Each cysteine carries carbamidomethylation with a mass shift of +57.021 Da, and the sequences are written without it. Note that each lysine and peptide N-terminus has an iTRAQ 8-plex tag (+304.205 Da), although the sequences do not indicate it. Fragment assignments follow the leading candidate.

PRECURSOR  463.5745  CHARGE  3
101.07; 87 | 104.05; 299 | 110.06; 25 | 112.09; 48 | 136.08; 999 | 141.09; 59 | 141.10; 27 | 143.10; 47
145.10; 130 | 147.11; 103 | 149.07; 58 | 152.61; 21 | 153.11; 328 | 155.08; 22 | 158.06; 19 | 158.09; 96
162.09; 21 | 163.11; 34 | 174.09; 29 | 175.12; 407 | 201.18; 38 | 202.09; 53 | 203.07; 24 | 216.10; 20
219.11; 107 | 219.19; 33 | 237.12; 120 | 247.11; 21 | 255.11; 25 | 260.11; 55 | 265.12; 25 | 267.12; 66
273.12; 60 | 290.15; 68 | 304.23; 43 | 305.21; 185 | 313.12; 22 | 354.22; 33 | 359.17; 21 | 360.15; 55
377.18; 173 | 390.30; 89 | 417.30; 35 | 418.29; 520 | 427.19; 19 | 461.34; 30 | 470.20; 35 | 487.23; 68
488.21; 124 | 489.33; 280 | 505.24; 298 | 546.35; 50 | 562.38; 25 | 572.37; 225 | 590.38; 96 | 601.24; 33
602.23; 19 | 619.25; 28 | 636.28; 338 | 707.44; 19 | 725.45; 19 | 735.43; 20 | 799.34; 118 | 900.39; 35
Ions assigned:
175.12: y1
290.15: y2
377.18: y3
505.24: y4
636.28: y5
799.34: y6
267.12: y6+++
900.39: y7
418.29: b1
489.33: b2
590.38: b3
158.09: y1-NH3
273.12: y2-NH3
359.17: y3-H2O
360.15: y3-NH3
487.23: y4-H2O
488.21: y4-NH3
619.25: y5-NH3
572.37: b3-H2O
735.43: b4-H2O
390.30: a1
461.34: a2
562.38: a3
203.07: int SD
216.10: int QS
237.12: int TY-CO
247.11: int TY-H2O
260.11: int MQ
265.12: int TY
101.07: imm Q
104.05: imm M
112.09: imm R-NH3
136.08: imm Y
Shortlist: {"IATYMQSDR": "99%"}
Elemental formula: C52[13C]7H97N16[15N]O19S
Calculated mass: 1387.7073 Da
Error: -4.0 ppm
Bond coverage: 8 of 8
Observed mass: 1387.702 Da

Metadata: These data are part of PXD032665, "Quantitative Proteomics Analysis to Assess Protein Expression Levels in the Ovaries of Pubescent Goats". The sample analysed here came from Capra hircus. Recorded for this sample: strain: Anhui white goat; material: ovary; itraq mix: prepubertal and pubertal ovaries. Peptides were produced with trypsin as the protease. Mass spectrometer used: Q Exactive HF.